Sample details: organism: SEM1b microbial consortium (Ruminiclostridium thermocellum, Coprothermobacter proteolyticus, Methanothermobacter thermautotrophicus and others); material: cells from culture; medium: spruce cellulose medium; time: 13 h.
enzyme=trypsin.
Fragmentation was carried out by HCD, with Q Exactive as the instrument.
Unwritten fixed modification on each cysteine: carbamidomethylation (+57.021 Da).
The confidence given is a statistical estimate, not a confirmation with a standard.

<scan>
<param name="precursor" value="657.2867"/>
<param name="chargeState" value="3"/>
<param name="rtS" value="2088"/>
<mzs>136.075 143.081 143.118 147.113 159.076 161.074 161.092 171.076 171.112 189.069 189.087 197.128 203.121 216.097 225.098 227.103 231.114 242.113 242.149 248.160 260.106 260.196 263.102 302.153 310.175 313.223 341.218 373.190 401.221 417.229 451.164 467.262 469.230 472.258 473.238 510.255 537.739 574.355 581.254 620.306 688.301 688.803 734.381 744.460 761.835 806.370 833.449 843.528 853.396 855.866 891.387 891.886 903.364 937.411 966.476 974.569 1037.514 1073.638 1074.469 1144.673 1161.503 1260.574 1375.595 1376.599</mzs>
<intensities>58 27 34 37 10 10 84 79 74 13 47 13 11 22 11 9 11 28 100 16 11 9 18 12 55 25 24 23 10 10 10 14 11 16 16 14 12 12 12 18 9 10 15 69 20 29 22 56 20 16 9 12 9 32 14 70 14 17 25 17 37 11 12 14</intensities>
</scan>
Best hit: TSAGMFDVSHMGEFYYK (99%)
Modified residues: none | Theoretical neutral mass: 1968.8386 Da | Precursor error: -0.2 ppm | Intensity explained: 50% | Precursor neutral mass: 1968.838 Da | Residues the ladder does not order: T1-S2, G4-M5, G12-E13
Peak annotations:
136.075	immonium Y
147.113	y1
159.076	internal SA
161.074	internal GM-CO
161.092	a2
171.076	b2-H2O
189.069	internal GM
189.087	b2
216.097	internal SAG
225.098	internal SH
242.113	b3-H2O
260.106	internal AGM
263.102	internal FD
310.175	y2
451.164	internal GMFD
473.238	y3
537.739	y8^2+
581.254	y9^2+
620.306	y4
688.301	y11^2+
688.803	y11^2+ isotope
761.835	y12^2+
806.370	y6
855.866	y14^2+
891.387	y15^2+
891.886	y15^2+ isotope
903.364	b16-H2O^2+
937.411	y7
1074.469	y8
1161.503	y9
1260.574	y10
1375.595	y11
1376.599	y11 isotope